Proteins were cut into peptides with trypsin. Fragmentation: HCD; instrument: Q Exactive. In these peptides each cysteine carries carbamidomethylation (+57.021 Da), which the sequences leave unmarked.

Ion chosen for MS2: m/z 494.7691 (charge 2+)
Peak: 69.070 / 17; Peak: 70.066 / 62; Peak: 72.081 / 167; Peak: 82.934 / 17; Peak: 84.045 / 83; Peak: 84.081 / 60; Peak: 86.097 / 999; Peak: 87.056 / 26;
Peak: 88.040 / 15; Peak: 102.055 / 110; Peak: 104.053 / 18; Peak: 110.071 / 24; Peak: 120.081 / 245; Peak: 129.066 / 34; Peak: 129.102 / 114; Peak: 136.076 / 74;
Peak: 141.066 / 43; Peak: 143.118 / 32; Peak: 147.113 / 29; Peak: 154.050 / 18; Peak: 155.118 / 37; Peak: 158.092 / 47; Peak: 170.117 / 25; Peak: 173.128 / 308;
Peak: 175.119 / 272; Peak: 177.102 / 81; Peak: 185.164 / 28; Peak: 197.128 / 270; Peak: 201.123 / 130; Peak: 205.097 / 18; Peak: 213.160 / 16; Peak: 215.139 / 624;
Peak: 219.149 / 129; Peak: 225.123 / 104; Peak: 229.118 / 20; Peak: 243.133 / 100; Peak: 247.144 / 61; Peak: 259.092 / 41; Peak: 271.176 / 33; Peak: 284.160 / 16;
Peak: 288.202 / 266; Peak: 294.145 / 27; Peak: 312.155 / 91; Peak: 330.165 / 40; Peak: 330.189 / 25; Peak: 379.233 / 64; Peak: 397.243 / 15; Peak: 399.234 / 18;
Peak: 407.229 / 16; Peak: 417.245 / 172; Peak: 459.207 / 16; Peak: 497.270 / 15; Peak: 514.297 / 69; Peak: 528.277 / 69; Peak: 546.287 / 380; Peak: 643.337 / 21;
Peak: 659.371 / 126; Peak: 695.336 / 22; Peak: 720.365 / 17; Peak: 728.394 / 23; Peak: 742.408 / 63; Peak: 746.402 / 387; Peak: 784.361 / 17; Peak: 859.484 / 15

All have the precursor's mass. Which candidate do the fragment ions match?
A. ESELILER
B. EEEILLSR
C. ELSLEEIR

Candidate C, ELSLEEIR.

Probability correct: 99%
Fragment ions:
imm E-H2O 84.045
imm L/I 86.097
a1 102.055
y1-NH3 158.092
LS-CO internal 173.128
y1 175.119
LS internal 201.123
a2 215.139
b2-H2O 225.123
b2 243.133
EE internal 259.092
y2-NH3 271.176
y2 288.202
b3-H2O 312.155
b3 330.165
y5^2+ 330.189
y3-H2O 399.234
y3 417.245
SLEE internal 459.207
y4-H2O 528.277
y4 546.287
y5 659.371
y6-H2O 728.394
y6 746.402
y7 859.484